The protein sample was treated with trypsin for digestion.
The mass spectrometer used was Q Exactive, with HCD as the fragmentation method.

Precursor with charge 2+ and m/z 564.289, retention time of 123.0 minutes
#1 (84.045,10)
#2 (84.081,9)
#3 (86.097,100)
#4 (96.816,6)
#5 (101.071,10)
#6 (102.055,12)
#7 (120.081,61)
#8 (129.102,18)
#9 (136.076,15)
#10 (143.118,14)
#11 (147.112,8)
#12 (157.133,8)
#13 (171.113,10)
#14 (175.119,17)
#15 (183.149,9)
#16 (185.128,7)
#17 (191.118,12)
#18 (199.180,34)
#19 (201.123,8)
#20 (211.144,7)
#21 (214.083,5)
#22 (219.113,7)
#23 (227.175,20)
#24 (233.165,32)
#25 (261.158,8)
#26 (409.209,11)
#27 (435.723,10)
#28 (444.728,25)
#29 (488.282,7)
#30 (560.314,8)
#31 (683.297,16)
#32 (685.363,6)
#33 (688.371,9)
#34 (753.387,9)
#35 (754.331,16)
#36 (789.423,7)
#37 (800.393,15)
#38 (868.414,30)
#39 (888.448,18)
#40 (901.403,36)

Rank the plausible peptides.
ILFAYEESR
How sure: 98%

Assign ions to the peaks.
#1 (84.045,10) imm(E-H2O)
#2 (84.081,9) ?
#3 (86.097,100) imm(L/I)
#4 (96.816,6) ?
#5 (101.071,10) ?
#6 (102.055,12) imm(E)
#7 (120.081,61) imm(F)
#8 (129.102,18) ?
#9 (136.076,15) imm(Y)
#10 (143.118,14) ?
#11 (147.112,8) ?
#12 (157.133,8) ?
#13 (171.113,10) ?
#14 (175.119,17) y1
#15 (183.149,9) ?
#16 (185.128,7) ?
#17 (191.118,12) internal-FA-CO
#18 (199.180,34) a2
#19 (201.123,8) ?
#20 (211.144,7) ?
#21 (214.083,5) ?
#22 (219.113,7) internal-FA
#23 (227.175,20) b2
#24 (233.165,32) internal-LF-CO
#25 (261.158,8) internal-LF
#26 (409.209,11) ?
#27 (435.723,10) ?
#28 (444.728,25) ?
#29 (488.282,7) ?
#30 (560.314,8) ?
#31 (683.297,16) y5
#32 (685.363,6) ?
#33 (688.371,9) ?
#34 (753.387,9) ?
#35 (754.331,16) y6
#36 (789.423,7) ?
#37 (800.393,15) ?
#38 (868.414,30) ?
#39 (888.448,18) ?
#40 (901.403,36) y7